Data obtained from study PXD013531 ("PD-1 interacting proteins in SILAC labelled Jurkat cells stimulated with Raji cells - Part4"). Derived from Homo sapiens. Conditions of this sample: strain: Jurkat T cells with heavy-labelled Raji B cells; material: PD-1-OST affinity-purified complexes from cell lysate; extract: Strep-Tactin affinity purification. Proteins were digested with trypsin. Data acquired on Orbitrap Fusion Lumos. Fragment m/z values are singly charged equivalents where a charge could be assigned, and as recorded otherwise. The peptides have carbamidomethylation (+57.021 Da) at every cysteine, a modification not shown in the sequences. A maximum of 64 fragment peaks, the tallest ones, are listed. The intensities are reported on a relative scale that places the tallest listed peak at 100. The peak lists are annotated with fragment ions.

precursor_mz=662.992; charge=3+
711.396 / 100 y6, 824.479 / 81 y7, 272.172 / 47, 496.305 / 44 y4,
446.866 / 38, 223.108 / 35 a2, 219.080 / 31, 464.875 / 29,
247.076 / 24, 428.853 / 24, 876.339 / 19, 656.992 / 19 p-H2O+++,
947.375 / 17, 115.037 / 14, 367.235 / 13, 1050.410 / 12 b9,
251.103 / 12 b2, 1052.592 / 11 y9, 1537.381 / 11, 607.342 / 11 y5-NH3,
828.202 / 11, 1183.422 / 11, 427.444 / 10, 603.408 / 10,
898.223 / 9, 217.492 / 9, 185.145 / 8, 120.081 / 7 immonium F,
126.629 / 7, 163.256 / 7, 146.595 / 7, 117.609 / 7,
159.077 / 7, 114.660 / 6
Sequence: SYFSSFTDDIISQPMLK(+8.01)
Estimated confidence: highly likely, 90%
Monoisotopic mass: 1985.9536 Da
Bonds covered: 6 of 16
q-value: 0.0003
Taxon: Homo sapiens
Observed mass: 1985.954 Da
Order not fixed by the main ion series: S1-Y2, F3-D8, S12-Q13, P14-K17